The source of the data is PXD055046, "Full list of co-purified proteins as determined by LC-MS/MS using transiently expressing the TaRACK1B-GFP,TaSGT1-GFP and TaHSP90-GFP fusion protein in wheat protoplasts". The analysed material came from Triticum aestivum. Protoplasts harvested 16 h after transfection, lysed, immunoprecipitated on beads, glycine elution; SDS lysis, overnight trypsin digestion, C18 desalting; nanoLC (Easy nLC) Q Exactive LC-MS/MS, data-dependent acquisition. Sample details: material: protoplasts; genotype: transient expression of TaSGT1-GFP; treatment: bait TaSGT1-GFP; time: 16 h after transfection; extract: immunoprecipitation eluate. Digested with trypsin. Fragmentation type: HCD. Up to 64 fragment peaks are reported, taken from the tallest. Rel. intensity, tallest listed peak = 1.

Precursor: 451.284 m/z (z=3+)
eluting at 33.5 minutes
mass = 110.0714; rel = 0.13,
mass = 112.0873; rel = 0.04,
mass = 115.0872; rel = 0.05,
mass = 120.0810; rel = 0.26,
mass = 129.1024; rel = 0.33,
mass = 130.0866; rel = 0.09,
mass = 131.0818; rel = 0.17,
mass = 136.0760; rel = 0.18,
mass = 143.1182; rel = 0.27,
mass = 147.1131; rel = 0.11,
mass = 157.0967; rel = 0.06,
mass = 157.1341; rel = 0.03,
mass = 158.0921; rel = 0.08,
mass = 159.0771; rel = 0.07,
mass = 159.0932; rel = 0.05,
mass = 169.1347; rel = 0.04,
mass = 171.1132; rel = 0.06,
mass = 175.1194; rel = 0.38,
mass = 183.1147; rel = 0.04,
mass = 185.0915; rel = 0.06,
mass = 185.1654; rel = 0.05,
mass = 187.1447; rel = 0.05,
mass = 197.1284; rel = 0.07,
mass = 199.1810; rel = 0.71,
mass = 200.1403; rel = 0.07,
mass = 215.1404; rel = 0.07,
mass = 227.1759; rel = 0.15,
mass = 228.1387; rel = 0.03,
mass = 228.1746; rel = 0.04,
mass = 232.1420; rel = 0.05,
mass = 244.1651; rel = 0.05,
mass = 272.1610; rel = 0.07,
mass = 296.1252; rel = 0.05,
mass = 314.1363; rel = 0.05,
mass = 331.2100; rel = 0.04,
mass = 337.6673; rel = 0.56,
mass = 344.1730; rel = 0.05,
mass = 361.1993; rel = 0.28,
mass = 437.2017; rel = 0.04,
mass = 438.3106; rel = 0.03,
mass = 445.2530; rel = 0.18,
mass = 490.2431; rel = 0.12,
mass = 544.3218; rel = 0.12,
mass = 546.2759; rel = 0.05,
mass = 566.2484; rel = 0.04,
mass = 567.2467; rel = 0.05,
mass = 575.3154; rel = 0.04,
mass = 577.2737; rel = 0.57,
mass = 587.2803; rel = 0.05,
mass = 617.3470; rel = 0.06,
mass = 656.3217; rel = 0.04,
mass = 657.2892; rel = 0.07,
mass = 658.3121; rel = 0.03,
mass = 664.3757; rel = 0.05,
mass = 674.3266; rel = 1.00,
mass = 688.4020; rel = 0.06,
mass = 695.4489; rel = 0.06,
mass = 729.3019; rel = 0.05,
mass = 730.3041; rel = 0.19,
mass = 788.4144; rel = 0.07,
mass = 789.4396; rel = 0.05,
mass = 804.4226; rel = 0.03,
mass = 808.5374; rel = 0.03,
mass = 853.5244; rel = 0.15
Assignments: y(1) +R (175.12), y(2) +G (232.14), y(3) +V (331.21), y(4) +N (445.25), y(5) +V (544.32), y(8) +PVI (853.52), b(2) +SA (159.08), b(3) +L (272.16), b(7) (695.45), b(8) +I (808.54), y(1)-NH3 (158.09), a(2) (131.08), a(3) (244.17), immonium R-NH3 (112.09)
Likeliest peptide: SALVKPVIVNVGR, 99%
Molecular formula: C61H110N18O16 | Calculated monoisotopic mass: 1350.8347 Da | Matched intensity: 18% | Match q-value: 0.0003